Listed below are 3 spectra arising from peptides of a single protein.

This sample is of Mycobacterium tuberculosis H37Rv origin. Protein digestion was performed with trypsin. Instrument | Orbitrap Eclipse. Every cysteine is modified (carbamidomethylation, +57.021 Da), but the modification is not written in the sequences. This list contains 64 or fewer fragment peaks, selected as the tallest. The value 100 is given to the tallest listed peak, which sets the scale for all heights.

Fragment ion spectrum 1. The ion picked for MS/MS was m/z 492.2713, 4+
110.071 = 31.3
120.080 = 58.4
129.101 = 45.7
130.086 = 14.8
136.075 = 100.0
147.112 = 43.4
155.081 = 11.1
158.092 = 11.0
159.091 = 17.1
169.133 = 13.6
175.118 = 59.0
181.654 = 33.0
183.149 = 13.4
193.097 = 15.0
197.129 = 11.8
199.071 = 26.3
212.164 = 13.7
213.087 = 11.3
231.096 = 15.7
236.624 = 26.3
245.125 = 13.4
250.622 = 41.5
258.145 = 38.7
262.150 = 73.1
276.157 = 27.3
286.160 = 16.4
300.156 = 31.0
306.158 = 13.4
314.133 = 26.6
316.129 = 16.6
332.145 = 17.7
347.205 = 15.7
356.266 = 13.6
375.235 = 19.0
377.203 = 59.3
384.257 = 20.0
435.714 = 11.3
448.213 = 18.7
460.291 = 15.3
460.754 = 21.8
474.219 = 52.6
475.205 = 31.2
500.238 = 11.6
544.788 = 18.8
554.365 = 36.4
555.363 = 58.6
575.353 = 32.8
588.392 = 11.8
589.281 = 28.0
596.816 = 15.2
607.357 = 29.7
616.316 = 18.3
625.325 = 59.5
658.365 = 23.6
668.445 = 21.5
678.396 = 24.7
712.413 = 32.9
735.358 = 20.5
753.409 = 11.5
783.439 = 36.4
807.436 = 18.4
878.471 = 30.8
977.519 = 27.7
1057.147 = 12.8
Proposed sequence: KVGVIGYGSQGHAHSLSLR, 99%
Labelled peaks:
175.118 y1
375.235 y3
575.353 y5
712.413 y6
783.439 y7
460.754 y8++
977.519 y9
596.816 y11++
625.325 y12++
735.358 y14++
384.257 b4
554.365 b6
158.092 y1-NH3
544.788 y10-NH3++
616.316 y12-H2O++
356.266 a4
110.071 immonium H
136.075 immonium Y
Probably mixed in: HGHPAVAEAFLATR, 3+, precursor 492.93. Ions: b3 332.145, y3 347.205, b5 500.238, y5 607.357, y6 678.396, y7 807.436, y8 878.471

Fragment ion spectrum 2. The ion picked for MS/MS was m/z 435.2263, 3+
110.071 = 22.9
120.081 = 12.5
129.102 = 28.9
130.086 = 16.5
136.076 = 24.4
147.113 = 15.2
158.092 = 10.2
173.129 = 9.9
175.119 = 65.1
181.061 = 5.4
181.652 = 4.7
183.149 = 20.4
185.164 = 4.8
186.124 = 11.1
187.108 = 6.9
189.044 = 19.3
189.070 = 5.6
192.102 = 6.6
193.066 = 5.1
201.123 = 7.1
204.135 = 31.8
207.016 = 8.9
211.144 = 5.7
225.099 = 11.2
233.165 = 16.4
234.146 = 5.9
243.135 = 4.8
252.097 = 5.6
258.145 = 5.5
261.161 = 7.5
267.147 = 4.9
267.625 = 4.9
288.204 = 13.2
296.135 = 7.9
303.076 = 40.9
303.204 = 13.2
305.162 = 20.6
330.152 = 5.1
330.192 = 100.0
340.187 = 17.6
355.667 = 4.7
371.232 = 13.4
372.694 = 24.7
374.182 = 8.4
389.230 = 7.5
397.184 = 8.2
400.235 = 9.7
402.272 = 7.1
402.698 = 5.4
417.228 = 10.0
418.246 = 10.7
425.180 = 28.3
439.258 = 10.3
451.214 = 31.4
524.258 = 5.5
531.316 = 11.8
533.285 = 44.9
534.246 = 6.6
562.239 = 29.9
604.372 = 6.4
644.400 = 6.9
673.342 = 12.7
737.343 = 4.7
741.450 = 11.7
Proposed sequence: [Gln->pyro-Glu]-QNAEHPIEVVGK, 99%
Labelled peaks:
147.113 y1
204.135 y2
303.204 y3
402.272 y4
531.316 y5
644.400 y6
741.450 y7
371.232 y7++
129.102 y1-H2O
130.086 y1-NH3
186.124 y2-H2O
187.108 y2-NH3
110.071 immonium H

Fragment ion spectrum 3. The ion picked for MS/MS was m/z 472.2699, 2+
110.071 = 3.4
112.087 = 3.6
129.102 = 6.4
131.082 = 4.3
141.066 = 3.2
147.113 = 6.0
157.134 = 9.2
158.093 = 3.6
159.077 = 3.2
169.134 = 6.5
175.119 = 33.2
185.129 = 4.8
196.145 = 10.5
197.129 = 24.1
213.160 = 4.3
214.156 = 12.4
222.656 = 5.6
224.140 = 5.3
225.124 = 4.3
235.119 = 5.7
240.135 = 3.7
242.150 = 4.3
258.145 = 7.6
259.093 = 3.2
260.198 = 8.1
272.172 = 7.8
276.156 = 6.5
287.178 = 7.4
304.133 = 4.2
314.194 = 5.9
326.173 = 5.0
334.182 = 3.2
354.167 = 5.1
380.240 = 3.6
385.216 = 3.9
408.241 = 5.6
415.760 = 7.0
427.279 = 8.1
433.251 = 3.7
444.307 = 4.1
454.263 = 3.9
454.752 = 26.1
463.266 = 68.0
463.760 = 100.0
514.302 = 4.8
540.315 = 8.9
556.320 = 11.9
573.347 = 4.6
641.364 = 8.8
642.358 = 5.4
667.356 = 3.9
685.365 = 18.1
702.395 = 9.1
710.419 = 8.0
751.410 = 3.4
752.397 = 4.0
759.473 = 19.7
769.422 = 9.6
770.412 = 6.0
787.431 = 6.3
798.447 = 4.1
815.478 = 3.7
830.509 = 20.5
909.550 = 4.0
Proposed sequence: QLEELRR, 99%
Labelled peaks:
175.119 y1
444.307 y3
573.347 y4
287.178 y4++
702.395 y5
815.478 y6
408.241 y6++
242.150 b2
769.422 b6
385.216 b6++
158.093 y1-NH3
314.194 y2-NH3
427.279 y3-NH3
556.320 y4-NH3
685.365 y5-NH3
798.447 y6-NH3
224.140 b2-H2O
225.124 b2-NH3
354.167 b3-NH3
751.410 b6-H2O
752.397 b6-NH3
214.156 a2
463.266 parent-H2O++
463.760 parent-NH3++
259.093 int EE
112.087 immonium R-NH3

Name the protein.
Ketol-acid reductoisomerase (NADP(+)) (ilvC, P9WKJ7).

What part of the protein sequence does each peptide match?
KVGVIGYGSQGHAHSLSLR (20-38), QLEELRR (302-308), QNAEHPIEVVGK (309-320).

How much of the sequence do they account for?
The peptides include 38 of the 337 residues of the protein (11%).